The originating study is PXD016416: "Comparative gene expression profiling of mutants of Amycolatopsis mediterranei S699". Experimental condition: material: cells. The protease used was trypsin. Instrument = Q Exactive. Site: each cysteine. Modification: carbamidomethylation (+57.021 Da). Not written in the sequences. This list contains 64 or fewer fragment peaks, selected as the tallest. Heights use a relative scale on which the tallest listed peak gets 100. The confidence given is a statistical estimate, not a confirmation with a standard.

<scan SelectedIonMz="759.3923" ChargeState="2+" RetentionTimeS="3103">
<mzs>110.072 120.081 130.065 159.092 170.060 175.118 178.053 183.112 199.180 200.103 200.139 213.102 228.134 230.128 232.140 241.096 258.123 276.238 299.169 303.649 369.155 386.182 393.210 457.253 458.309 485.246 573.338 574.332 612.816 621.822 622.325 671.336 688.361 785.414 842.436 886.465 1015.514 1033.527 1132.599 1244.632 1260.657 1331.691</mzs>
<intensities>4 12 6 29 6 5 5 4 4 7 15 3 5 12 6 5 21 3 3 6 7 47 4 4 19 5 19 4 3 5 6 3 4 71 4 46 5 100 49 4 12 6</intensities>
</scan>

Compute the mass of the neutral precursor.
Mass (neutral) 1516.770 Da, computed as (m/z − 1.00728) × 2.

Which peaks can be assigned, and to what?
y1 175.12
y2 232.14
y4 458.31
y5 573.34
y6 688.36
y7 785.41
y7(2+) 393.21
y8 886.47
y9 1033.53
y10 1132.60
y11 1260.66
y12 1331.69
b2 258.12
b3 386.18
b4 485.25
y6-NH3 671.34
y9-H2O 1015.51
y11-H2O(2+) 621.82
b3-NH3 369.16
a2 230.13
a4 457.25
int AQ 200.10
int QV-CO 200.14
int QV 228.13
int AQV 299.17
Imm-F 120.08
Imm-W 159.09
y11-H2O(2+) isotope 622.33

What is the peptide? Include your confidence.
WAQVFTPDDLIGR
Posterior probability: 99%

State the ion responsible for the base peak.
m/z 1033.527 is due to y9, that is, the last 9 residues (FTPDDLIGR), charge 1+.